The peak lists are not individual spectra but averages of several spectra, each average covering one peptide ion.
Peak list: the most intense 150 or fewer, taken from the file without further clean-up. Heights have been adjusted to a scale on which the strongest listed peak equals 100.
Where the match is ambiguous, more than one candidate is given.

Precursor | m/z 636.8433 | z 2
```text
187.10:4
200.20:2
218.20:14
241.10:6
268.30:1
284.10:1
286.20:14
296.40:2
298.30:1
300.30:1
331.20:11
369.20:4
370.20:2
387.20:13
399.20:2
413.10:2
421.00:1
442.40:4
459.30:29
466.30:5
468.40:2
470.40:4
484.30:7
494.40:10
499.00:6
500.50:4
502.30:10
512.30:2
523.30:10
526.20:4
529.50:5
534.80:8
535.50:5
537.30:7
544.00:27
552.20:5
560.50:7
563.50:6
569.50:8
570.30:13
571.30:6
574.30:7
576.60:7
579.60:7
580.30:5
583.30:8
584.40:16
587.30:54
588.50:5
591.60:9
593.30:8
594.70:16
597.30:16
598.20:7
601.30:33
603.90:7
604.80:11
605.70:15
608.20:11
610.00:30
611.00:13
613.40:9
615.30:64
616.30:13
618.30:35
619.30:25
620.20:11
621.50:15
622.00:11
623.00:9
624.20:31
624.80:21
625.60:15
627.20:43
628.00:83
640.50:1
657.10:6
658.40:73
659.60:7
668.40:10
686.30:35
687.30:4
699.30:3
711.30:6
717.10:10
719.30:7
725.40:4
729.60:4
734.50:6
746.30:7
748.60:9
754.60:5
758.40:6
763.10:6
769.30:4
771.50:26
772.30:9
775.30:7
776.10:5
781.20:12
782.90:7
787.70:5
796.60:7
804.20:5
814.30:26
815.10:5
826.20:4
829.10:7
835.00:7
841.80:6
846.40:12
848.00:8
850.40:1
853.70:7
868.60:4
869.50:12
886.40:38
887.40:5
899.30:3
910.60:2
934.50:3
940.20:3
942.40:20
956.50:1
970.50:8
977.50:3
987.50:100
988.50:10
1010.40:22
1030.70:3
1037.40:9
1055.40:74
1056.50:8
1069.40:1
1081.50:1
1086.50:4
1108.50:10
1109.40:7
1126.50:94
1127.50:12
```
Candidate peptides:
#1 DAVTDIAQQLAK: 0.99
Modified residues: none | Monoisotopic mass: 1271.6721 Da | Backbone bonds with an ion: 10 of 11 | Source protein: Arginine biosynthesis bifunctional protein ArgJ, mitochondrial (SPBC1271.14, O94346) | Organism: Schizosaccharomyces pombe
Peak labels:
187.10	b2
218.20	y2
286.20	b3
331.20	y3
369.20	b4-H2O
387.20	b4
459.30	y4
494.40	y9²⁺
502.30	b5
544.00	y10²⁺
570.30	y5-NH3 or y11-H2O²⁺
587.30	y5
597.30	b6-H2O
598.20	b6-H2O isotope
615.30	b6
616.30	b6 isotope
628.00	precursor-H2O²⁺
658.40	y6
659.60	y6 isotope
686.30	b7
687.30	b7 isotope
771.50	y7
814.30	b8
886.40	y8
887.40	y8 isotope
942.40	b9
970.50	y9-NH3
987.50	y9
988.50	y9 isotope
1037.40	b10-H2O
1055.40	b10
1056.50	b10 isotope
1086.50	y10
1108.50	b11-H2O
1109.40	b11-H2O isotope
1126.50	b11
1127.50	b11 isotope

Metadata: The sample was prepared from Schizosaccharomyces pombe. Fragment ions were generated by CID. Fragment masses are of low resolution, good to about 0.5 m/z.